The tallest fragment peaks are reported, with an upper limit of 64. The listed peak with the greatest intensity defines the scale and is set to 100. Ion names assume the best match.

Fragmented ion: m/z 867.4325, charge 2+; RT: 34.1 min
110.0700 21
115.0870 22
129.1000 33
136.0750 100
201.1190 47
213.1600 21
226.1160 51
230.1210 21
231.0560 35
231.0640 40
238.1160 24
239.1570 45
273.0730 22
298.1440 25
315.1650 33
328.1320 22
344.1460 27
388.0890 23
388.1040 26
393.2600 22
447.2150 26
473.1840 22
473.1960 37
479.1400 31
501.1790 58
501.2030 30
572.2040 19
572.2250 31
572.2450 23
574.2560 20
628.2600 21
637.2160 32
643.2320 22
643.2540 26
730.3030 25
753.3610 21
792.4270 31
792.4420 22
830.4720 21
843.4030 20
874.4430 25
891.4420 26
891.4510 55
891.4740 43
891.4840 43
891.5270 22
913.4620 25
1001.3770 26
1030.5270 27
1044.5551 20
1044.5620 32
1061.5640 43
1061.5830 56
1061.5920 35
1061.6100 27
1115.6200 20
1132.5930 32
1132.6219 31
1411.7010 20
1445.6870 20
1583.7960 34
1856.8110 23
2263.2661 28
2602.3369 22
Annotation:
ion	m/z
b2	231.0640
b3	344.1460
b4	473.1840
b7	730.3030
y7	792.4270
b8	843.4030
y8-NH3	874.4430
y8	891.4740
y10-NH3	1044.5551
y10	1061.5830
y11-NH3	1115.6200
y11	1132.6219
b13	1445.6870
b15-H2O	1583.7960
Top candidate: DDIEEAGIVAREFGVN (0.99)
Formula: C74H116N20O28
Precursor error: +13.6 ppm
Bonds covered: 9 of 15
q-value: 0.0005
Protein match: Cochlin (COCH, O43405)
Residues whose order the peaks leave open: A10-F13, G14-N16

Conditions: The sample is from Homo sapiens. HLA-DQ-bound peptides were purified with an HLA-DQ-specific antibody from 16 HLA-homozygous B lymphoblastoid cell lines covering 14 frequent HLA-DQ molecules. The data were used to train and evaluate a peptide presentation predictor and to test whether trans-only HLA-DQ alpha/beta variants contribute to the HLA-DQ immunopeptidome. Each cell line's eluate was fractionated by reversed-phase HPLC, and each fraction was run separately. The sample: run type: fraction series; strain: IHW09090; material: HLA-homozygous B lymphoblastoid cells; medium: RPMI with 15% fetal bovine serum and sodium pyruvate; extract: HLA-DQ-bound peptides (SPVL3 antibody affinity eluate); fraction: RP-HPLC fraction 25. The peptides went into the measurement without being digested by a protease. The instrument was TripleTOF 5600.